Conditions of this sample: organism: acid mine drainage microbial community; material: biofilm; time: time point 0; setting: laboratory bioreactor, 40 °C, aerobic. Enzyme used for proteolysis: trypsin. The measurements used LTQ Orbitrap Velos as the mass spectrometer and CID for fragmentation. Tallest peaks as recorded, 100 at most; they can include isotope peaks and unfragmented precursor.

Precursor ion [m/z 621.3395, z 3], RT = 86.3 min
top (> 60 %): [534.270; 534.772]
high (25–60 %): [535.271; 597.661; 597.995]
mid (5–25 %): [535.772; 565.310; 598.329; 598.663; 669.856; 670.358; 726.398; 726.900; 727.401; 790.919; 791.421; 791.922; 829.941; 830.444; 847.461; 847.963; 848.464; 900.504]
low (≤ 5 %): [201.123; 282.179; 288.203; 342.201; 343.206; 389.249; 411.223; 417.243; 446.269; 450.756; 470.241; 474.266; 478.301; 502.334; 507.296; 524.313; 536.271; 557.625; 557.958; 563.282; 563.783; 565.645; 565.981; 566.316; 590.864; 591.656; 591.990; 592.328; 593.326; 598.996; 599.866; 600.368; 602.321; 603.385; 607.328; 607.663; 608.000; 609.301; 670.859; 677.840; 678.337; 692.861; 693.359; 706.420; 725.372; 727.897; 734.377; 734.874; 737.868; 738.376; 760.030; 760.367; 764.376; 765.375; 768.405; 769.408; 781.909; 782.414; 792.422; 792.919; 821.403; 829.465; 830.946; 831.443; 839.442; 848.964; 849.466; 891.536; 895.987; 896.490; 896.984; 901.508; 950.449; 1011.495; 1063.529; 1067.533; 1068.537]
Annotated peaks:
201.123,y2-NH3
282.179,b3
342.201,int LDI
343.206,int LDI 13C
411.223,b4
446.269,y8^2+
478.301,y4
565.310,y15^3+
565.645,y15^3+ 13C
565.981,y15^3+ 13C2
566.316,y15^3+ 13C3
593.326,y5
597.661,y16^3+
597.995,y16^3+ 13C
598.329,y16^3+ 13C2
598.663,y16^3+ 13C3
669.856,y12^2+
670.358,y12^2+ 13C
670.859,y12^2+ 13C2
692.861,b13^2+
693.359,b13^2+ 13C
726.398,y13^2+
726.900,y13^2+ 13C
727.401,y13^2+ 13C2
727.897,y13^2+ 13C3
781.909,y14-H2O^2+
782.414,y14-H2O^2+ 13C
790.919,y14^2+
791.421,y14^2+ 13C
791.922,y14^2+ 13C2
792.422,y14^2+ 13C3
847.461,y15^2+
847.963,y15^2+ 13C
848.464,y15^2+ 13C2
848.964,y15^2+ 13C3
891.536,y8
895.987,y16^2+
896.490,y16^2+ 13C
896.984,y16^2+ 13C2
Top candidate: APIEITNMTGKLDIFAK 99%
Mods: none
Calculated monoisotopic mass: 1861.0019 Da
Error: -2.8 ppm
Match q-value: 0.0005